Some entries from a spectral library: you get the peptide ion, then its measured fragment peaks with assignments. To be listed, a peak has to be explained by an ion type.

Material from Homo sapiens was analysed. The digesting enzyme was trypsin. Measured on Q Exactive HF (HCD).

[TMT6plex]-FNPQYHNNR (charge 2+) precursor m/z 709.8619
110.07 (478) (imm H)
112.09 (72) (imm R-NH3)
120.08 (39) (imm F)
136.08 (115) (imm Y)
157.11 (29) (y1-H2O)
158.09 (51) (y1-NH3)
175.12 (205) (y1)
230.17 (999) (intact tag)
272.13 (41) (y2-NH3)
340.16 (41) (internal NPQ)
349.24 (154) (a1)
377.24 (190) (b1)
386.18 (62) (y3-NH3)
389.18 (68) (internal PQY)
403.20 (71) (y3)
415.17 (34) (internal YHN)
463.29 (118) (a2)
491.28 (292) (b2)
523.24 (76) (y4-NH3)
540.26 (86) (y4)
588.33 (46) (b3)
640.28 (52) (internal PQYHN)
688.40 (52) (a4)
703.33 (69) (y5)
716.39 (251) (b4)
754.32 (30) (internal PQYHNN)
831.38 (24) (y6)
851.46 (83) (a5)
879.46 (58) (b5)
880.46 (63) (b5 isotope)
911.41 (43) (y7-NH3)
928.44 (157) (y7)
1042.48 (64) (y8)
Confidence in the match: 99%

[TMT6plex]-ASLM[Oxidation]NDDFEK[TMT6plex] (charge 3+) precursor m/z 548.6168
120.08 (728) (imm F)
202.08 (31) (internal ND-CO)
230.08 (87) (internal ND)
230.17 (724) (intact tag)
262.09 (36) (internal M[Oxidation]N)
273.21 (95) (a1)
301.21 (229) (b1)
345.10 (33) (internal NDD)
359.25 (31) (y1-NH3)
360.24 (127) (a2)
370.23 (76) (b2-H2O)
376.28 (999) (y1)
388.24 (772) (b2)
473.33 (351) (a3)
483.31 (135) (b3-H2O)
487.31 (207) (y2-H2O)
501.32 (984) (b3)
505.32 (651) (y2)
584.36 (159) (b4-CH4SO)
648.36 (189) (b4)
652.39 (275) (y3)
698.40 (42) (b5-CH4SO)
749.40 (22) (y4-H2O)
767.41 (116) (y4)
813.43 (53) (b6-CH4SO)
882.44 (29) (y5)
928.46 (146) (b7-CH4SO)
992.45 (44) (b7)
Confidence in the match: 99%

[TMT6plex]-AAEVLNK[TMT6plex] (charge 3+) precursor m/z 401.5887
230.17 (410) (intact tag)
273.21 (46) (a1)
301.21 (144) (b1)
344.25 (63) (a2)
359.25 (11) (y1-NH3)
372.24 (260) (b2)
376.28 (261) (y1)
473.29 (368) (a3)
490.32 (425) (y2)
501.29 (999) (b3)
572.36 (108) (a4)
582.34 (11) (b4-H2O)
586.38 (21) (y3-NH3)
600.36 (223) (b4)
603.40 (52) (y3)
Confidence in the match: 99%